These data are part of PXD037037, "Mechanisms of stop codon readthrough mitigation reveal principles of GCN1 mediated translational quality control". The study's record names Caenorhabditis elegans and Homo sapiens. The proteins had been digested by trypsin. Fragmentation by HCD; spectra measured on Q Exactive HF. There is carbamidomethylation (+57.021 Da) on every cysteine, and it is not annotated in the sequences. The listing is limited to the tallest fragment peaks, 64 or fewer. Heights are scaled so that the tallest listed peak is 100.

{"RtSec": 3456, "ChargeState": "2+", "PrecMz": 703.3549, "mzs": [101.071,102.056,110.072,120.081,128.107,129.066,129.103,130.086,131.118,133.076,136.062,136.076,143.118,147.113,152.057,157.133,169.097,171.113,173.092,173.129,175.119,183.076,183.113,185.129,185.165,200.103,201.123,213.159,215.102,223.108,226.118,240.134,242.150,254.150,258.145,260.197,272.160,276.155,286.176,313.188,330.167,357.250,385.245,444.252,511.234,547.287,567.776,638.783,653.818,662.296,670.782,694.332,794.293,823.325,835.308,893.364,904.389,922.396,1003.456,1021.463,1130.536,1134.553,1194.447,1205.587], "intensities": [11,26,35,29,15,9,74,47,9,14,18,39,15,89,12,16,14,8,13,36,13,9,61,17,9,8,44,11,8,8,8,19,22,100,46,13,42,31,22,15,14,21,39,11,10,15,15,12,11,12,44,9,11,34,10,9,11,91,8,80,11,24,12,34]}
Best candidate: unknown
Measured neutral mass: 1404.695 Da